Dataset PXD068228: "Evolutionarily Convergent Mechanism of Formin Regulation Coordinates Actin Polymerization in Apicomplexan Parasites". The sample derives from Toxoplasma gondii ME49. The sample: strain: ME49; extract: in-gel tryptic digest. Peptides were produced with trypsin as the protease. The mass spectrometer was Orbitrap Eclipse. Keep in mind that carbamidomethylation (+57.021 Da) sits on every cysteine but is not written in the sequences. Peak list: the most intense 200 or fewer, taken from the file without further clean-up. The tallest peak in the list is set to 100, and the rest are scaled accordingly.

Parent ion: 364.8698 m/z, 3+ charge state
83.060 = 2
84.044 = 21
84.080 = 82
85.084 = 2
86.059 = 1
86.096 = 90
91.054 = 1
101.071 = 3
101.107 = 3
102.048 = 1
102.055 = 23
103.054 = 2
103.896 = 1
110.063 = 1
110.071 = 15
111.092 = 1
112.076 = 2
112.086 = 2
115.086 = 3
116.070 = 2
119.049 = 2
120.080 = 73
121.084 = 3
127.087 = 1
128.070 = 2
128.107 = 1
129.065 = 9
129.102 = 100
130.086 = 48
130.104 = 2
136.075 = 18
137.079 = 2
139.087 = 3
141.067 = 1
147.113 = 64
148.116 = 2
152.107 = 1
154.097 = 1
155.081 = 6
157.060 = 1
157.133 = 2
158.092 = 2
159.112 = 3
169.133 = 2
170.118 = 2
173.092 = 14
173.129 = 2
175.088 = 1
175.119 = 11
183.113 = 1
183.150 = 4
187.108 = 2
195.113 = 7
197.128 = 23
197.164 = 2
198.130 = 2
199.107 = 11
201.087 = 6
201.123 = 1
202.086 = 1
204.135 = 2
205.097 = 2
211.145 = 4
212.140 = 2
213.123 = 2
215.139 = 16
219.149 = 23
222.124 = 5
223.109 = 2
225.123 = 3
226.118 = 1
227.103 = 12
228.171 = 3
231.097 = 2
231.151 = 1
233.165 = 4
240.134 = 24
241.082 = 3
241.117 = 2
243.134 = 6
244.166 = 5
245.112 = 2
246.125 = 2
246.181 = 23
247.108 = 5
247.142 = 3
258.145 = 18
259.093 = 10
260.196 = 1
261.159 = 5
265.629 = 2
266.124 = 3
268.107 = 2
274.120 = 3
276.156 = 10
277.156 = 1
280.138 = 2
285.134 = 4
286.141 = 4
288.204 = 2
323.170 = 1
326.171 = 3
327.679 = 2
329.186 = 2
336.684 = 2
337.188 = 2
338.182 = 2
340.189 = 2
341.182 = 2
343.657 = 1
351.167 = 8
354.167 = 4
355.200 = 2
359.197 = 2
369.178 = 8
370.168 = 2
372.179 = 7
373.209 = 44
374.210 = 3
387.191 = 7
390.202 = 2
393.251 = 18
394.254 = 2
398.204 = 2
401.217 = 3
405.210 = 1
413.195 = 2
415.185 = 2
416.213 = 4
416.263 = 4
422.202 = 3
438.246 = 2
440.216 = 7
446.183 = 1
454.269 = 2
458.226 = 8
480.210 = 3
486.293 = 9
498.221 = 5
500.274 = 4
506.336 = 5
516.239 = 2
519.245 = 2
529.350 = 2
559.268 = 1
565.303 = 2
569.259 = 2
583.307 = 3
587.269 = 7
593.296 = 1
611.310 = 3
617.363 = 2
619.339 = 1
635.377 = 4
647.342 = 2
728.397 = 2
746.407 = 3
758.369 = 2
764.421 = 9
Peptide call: AEKEEIFVK
Match probability: 0.99
Competing matches: none
Modified residues: none | Molecular formula: C50H81N11O16 | Monoisotopic mass: 1091.5863 Da | Precursor mass error: +1.2 ppm | Share of listed intensity explained: 59% | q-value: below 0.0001 | Protein match: Long-chain fatty acid CoA ligase, putative (TGME49_243800, S8FA45) | Position in protein: 251-259 | Taxon: Toxoplasma gondii | Neutral mass: 1091.588 Da
Peaks accounted for: 84.044 (Imm-E-H2O), 84.080 (Imm-K-NH3), 85.084 (Imm-K-NH3 M+1), 86.096 (Imm-L/I), 101.107 (Imm-K), 102.055 (Imm-E), 120.080 (Imm-F), 121.084 (Imm-F M+1), 129.102 (y1-H2O), 130.086 (y1-NH3), 130.104 (y1-H2O M+1), 147.113 (y1), 148.116 (y1 M+1), 173.092 (a2), 197.128 (y3^2), 201.087 (b2), 228.171 (y2-H2O), 246.181 (y2), 285.134 (b5-H2O^2), 329.186 (b3), 354.167 (EEI-H2O internal), 359.197 (precursor-NH3^3), 369.178 (EKE-H2O internal), 372.179 (EEI internal), 387.191 (EKE internal), 390.202 (EIF internal), 393.251 (y3), 394.254 (y3 M+1), 438.246 (y7-NH3^2), 440.216 (b4-H2O), 458.226 (b4), 500.274 (KEEI internal), 506.336 (y4), 519.245 (EEIF internal), 569.259 (b5-H2O), 587.269 (b5), 617.363 (y5-H2O), 635.377 (y5), 746.407 (y6-H2O), 764.421 (y6)